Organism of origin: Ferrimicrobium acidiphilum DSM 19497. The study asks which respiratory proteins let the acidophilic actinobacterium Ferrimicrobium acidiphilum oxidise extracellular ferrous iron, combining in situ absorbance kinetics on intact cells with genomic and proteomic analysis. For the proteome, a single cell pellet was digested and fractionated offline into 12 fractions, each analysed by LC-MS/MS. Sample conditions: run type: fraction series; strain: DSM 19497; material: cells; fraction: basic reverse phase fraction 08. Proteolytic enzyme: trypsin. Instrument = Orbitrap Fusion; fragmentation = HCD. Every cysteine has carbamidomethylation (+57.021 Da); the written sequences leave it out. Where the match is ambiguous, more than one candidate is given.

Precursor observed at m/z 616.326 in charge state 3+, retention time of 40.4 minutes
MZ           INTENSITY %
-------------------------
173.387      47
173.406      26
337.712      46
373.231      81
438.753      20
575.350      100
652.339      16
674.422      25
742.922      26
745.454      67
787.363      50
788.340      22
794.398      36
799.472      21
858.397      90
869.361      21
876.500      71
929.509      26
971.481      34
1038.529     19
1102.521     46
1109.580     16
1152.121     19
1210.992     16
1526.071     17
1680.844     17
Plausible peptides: {"KVFLVSASPEEVVGPMAS": 0.30, "other": 0.70}
Labelled peaks: b7++ = 373.231, b7 = 745.454, b6++ = 337.712, y11 = 1102.521, b6 = 674.422